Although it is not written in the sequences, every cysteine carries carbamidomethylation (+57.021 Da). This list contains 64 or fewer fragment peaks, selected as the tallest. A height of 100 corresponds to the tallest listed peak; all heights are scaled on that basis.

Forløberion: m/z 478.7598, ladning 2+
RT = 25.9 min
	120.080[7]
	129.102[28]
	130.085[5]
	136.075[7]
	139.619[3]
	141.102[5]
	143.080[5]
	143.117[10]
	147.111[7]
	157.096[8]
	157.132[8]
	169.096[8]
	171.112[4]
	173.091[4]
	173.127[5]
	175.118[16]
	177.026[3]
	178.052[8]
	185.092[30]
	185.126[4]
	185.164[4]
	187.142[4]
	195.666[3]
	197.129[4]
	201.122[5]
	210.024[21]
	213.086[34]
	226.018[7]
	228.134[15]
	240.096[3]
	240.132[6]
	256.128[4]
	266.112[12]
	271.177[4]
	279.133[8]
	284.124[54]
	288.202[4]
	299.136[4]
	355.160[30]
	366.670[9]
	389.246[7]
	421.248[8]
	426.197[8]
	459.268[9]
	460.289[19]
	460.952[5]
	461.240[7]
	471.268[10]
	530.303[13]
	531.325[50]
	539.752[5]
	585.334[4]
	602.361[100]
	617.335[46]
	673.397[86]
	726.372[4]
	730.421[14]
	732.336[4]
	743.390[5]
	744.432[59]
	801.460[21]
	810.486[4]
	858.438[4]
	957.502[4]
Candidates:
1. DPAAAAATIR - secure, 99%
Elemental formula: C40H69N13O14
Monoisotopic mass: 955.5087 Da
Stretches of unproven order: none
Ion assignments: y1 (175.118); y2 (288.202); y3 (389.246); y4 (460.289); y5 (531.325); y6 (602.361); y7 (673.397); y8 (744.432); y9^2 (421.248); b2 (213.086); b3 (284.124); b4 (355.160); b5 (426.197); y2-17 (271.177); y6-17 (585.334); b3-18 (266.112); a2 (185.092); a3 (256.128); internal-PA-28 (141.102); internal-AA (143.080); internal-PA (169.096); internal-AT (173.091); internal-PAA (240.132)

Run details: Digestion protease: trypsin. Mass spectrometer: LTQ Orbitrap Elite. Fragmentation method: HCD.